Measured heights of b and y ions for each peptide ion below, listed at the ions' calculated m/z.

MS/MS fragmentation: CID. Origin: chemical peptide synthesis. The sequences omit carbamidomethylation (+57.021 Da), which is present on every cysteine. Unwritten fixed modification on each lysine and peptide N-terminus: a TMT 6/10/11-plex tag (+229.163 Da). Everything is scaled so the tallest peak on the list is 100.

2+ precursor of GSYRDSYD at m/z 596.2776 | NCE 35
287.192|4 [b(1)]; 297.108|6 [y(2)]; 347.198|15 [b(4)^2+]; 374.224|8 [b(2)]; 384.140|3 [y(3)]
404.711|100 [b(5)^2+]; 409.669|4 [y(6)^2+]; 448.227|37 [b(6)^2+]; 453.185|1 [y(7)^2+]; 499.167|5 [y(4)]
529.759|88 [b(7)^2+]; 537.287|19 [b(3)]; 655.268|3 [y(5)]; 693.388|2 [b(4)]; 808.415|2 [b(5)]
818.332|4 [y(6)]; 895.447|3 [b(6)]; 905.364|5 [y(7)]

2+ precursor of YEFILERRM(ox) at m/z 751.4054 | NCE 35
322.154|1 [y(2)]; 393.234|2 [b(1)]; 478.255|14 [y(3)]; 490.771|1 [y(7)^2+]; 522.276|16 [b(2)]
555.292|1 [y(8)^2+]; 590.832|4 [b(7)^2+]; 607.298|5 [y(4)]; 669.345|100 [b(3)]; 782.429|3 [b(4)]
895.513|4 [b(5)]; 980.535|5 [y(7)]; 1024.555|32 [b(6)]; 1109.577|1 [y(8)]; 1180.656|3 [b(7)]

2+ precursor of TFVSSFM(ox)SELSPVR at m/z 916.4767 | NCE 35
478.286|50 [b(2)]; 571.356|50 [y(5)]; 577.355|100 [b(3)]; 898.487|50 [b(6)]; 1255.599|50 [y(11)]

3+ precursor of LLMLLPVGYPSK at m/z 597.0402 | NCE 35
280.684|32 [y(3)^2+]; 343.254|2 [b(1)]; 362.216|7 [y(4)^2+]; 376.276|30 [y(1)]; 390.726|6 [y(5)^2+]
440.260|4 [y(6)^2+]; 456.338|6 [b(2)]; 463.308|10 [y(2)]; 488.787|35 [y(7)^2+]; 560.361|100 [y(3)]
587.379|5 [b(3)]; 601.871|3 [y(9)^2+]; 700.463|6 [b(4)]; 723.424|8 [y(4)]; 780.445|13 [y(5)]
813.547|43 [b(5)]; 976.567|3 [y(7)]; 1009.668|6 [b(7)]; 1066.690|17 [b(8)]; 1229.753|8 [b(9)]